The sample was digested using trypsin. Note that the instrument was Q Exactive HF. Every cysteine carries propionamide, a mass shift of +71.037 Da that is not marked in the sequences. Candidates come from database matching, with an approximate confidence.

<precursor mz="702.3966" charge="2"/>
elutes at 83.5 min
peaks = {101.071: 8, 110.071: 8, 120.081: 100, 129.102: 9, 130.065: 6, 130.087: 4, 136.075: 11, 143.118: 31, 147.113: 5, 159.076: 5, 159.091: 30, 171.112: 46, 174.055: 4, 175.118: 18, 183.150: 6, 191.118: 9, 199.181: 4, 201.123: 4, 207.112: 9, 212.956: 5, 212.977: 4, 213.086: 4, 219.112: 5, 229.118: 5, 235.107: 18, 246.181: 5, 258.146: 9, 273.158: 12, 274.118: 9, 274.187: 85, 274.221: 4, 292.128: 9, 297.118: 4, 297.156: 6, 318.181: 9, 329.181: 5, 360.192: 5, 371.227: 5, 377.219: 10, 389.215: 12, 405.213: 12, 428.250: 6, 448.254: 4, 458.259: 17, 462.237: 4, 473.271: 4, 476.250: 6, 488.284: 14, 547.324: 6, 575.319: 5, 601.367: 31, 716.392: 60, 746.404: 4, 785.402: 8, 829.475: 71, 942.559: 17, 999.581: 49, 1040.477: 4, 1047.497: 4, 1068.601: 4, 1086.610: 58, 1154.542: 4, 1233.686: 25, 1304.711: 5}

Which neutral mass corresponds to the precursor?
The calculation (m/z − 1.00728) × 2 returns 1402.779 Da.

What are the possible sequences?
1. VAFSGLLDIVDVR (0.99)

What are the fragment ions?
175.118 = y1 +R | 274.187 = y2 +V | 389.215 = y3 +D | 488.284 = y4 +V | 601.367 = y5 +I | 716.392 = y6 +D | 829.475 = y7 +L | 942.559 = y8 +L | 999.581 = y9 +G | 1086.610 = y10 +S | 1233.686 = y11 +F | 1304.711 = y12 +A | 171.112 = b2 +VA | 318.181 = b3 +F | 405.213 = b4 +S | 462.237 = b5 +G | 575.319 = b6 +L | 1068.601 = y10-H2O | 143.118 = a2 | 377.219 = a4 | 547.324 = a6 | 191.118 = internal AF-CO | 201.123 = internal LD-CO | 207.112 = internal FS-CO | 219.112 = internal AF | 229.118 = internal LD | 235.107 = internal FS | 258.146 = internal SGL | 274.118 = internal FSG-H2O | 292.128 = internal FSG | 371.227 = internal SGLL | 120.081 = Imm-F

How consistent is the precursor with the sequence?
Against the calculated m/z of 702.3983, the error is -2.4 ppm.

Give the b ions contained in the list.
b2, b3, b4, b5 and b6.

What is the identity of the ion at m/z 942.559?
m/z 942.559 is y8: the last 8 residues (LLDIVDVR), charge 1+.

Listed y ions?
y1, y2, y3, y4, y5, y6, y7, y8, y9, y10, y11 and y12.